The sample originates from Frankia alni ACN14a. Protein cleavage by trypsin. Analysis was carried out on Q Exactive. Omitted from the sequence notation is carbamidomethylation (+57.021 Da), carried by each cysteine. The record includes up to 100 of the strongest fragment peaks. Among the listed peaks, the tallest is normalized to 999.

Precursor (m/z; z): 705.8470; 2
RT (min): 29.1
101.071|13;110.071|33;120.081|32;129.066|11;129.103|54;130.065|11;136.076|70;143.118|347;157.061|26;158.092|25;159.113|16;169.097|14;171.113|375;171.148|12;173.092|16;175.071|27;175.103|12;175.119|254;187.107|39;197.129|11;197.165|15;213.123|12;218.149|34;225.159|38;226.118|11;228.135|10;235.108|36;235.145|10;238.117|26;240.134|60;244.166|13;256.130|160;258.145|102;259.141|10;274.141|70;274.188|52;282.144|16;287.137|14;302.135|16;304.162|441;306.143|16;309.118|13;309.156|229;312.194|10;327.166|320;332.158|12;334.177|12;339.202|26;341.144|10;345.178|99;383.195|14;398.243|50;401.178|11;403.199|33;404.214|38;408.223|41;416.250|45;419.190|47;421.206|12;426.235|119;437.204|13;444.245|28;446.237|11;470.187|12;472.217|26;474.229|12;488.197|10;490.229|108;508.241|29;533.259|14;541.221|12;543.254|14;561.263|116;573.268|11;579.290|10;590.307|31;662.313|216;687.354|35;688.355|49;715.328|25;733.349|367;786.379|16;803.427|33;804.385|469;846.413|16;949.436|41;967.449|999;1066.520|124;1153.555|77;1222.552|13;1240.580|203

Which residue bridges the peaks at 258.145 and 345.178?
Taking the difference yields 87.033, in agreement with serine (S), residue mass 87.032.

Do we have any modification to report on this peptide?
No, there is none to report.

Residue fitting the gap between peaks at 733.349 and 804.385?
Peak-to-peak difference 71.036; matches alanine (A), residue mass 71.037.

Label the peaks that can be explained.
imm Y 136.076 | a2 143.118 | internal SS-H2O 157.061 | y1-NH3 158.092 | internal VS-CO 159.113 | internal VS-H2O 169.097 | b2 171.113 | internal AT 173.092 | internal SS 175.071 | y1 175.119 | internal VS 187.107 | internal YA 235.108 | b3-H2O 240.134 | internal VSS-H2O 256.130 | b3 258.145 | internal VSS 274.141 | y2-NH3 287.137 | y2 304.162 | internal YAA 306.143 | b4-H2O 327.166 | internal VYA 334.177 | b4 345.178 | y3-H2O 401.178 | a5 416.250 | y3 419.190 | internal SVYA 421.206 | b5-H2O 426.235 | internal SSVY 437.204 | b5 444.245 | y4-H2O 472.217 | y4 490.229 | y5-H2O 543.254 | y5 561.263 | y6 662.313 | y7 733.349 | y8-H2O 786.379 | y8 804.385 | y9-H2O 949.436 | y9 967.449 | y10 1066.520 | y11 1153.555 | y12 1240.580

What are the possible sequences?
AVSSVYAATAADER, confident